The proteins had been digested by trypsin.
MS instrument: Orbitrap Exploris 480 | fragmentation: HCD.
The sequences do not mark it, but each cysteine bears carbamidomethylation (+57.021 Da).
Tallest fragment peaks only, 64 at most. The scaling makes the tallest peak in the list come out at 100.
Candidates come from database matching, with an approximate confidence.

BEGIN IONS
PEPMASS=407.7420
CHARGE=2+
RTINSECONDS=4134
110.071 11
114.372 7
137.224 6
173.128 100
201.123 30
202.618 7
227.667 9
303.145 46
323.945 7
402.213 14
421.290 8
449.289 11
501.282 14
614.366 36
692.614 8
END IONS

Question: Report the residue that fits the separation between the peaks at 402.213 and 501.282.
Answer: The difference is 99.069, which corresponds to valine (V), residue mass 99.068.

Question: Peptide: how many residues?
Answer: Residue count: 7.

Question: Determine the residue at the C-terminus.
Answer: It is phenylalanine (F).

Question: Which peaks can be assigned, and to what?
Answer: y2 +HF = 303.145 | y3 +V = 402.213 | y4 +V = 501.282 | y5 +L = 614.366 | b2 +SL = 201.123 | a2 = 173.128 | int. LVVH = 449.289 | H immonium = 110.071

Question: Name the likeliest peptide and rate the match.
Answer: SLLVVHF (confidence 99%)

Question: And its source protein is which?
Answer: Glutaredoxin-3 (GLRX3, O76003), residues 32 to 38.

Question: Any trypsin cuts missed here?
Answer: The peptide contains none.